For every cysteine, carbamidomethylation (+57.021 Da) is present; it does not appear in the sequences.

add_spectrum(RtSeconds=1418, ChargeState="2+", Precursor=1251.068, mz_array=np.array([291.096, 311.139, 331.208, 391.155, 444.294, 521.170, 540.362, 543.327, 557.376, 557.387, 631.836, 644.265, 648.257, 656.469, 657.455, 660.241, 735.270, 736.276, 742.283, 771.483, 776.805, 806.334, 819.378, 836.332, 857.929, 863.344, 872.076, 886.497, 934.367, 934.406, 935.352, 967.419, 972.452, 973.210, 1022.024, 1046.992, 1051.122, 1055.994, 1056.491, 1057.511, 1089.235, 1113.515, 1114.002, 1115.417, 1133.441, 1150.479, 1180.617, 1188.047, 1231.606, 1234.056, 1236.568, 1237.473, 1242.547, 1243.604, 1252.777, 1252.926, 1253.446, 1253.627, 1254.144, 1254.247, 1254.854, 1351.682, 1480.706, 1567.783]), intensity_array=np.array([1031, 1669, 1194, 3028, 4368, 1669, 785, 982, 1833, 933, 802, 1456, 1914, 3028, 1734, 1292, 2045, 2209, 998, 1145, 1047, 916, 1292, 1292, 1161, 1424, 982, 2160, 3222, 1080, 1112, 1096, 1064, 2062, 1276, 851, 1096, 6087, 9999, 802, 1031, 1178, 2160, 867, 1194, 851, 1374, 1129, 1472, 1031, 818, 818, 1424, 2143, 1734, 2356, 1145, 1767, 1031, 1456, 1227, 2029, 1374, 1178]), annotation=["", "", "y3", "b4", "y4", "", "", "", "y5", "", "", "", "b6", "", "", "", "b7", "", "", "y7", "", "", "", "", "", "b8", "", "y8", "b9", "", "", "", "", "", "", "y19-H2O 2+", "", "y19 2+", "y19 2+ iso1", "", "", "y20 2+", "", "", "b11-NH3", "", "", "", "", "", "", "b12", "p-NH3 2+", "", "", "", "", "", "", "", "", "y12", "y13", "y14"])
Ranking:
- GAFDPCSQASESNTYDDVLLGVR	near certain, 99%
Calculated mass: 2500.1176 Da
Matched intensity: 45%
Bonds covered: 14 of 22
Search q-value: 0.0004
Precursor neutral mass: 2500.121 Da
Order not fixed by the main ion series: G1-F3, P5-C6, N13-Y15, D17-V18, G21-R23

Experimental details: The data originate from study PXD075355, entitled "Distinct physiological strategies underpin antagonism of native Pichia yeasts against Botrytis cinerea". Species listed for the study: Pichia kudriavzevii and Pichia kluyveri. Recorded for this sample: material: cells from culture; treatment: mono-culture. Protease: trypsin. Mass spectrometer: timsTOF Pro.